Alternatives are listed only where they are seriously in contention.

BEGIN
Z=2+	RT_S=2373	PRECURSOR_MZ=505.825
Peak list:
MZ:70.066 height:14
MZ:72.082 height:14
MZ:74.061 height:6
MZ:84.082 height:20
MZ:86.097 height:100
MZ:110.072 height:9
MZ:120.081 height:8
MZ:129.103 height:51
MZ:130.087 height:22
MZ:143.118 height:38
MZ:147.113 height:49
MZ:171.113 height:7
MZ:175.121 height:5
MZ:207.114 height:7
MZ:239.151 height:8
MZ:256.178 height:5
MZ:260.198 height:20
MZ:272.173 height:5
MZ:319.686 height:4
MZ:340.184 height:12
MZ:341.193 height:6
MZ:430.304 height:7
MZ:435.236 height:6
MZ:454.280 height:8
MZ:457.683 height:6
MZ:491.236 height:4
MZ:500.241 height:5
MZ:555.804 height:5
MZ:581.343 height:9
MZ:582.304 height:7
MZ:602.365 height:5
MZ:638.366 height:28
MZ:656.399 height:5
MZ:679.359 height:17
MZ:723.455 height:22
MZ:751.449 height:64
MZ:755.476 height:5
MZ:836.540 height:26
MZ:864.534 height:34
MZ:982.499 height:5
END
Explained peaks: 86.10 [imm. L/I]; 751.45 [b_7]; 129.10 [y_1-H2O]; 147.11 [y_1]; 143.12 [internal GL-CO]; 864.53 [b_8]; 638.37 [b_6]; 836.54 [a_8]; 723.46 [a_7]; 130.09 [y_1-NH3]; 84.08 [imm. K-NH3]; 260.20 [y_2]; 70.07 [imm. P]; 72.08 [imm. V]; 581.34 [b_5]; 239.15 [b_2-NH3]; 171.11 [internal GL]; 430.30 [y_4]; 656.40 [y_6]; 755.48 [y_7]; 256.18 [b_2]; 319.69 [b_6++]
Best candidate: VRVPEGLLK
Estimated confidence: 99%
Close rivals: nothing close
PTMs: none; Theoretical neutral mass: 1009.6284 Da; Bond coverage: 6 of 8; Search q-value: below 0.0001; Organism: Homo sapiens; Neutral mass: 1009.635 Da; Residues whose order the peaks leave open: V1-R2, P4-E5

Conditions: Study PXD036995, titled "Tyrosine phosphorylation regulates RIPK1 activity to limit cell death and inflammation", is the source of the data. In terms of species, the sample is from Homo sapiens. The study asks how tyrosine phosphorylation of RIPK1 regulates TNF-induced cell death and inflammation. For the proteomics part, Flag-tagged human RIPK1 was overexpressed in HEK293T cells and immunoprecipitated to identify associated proteins, including candidate kinases, by LC-MS/MS of excised gel bands. The digest was prepared with trypsin. Spectra were recorded on Orbitrap Fusion using HCD fragmentation.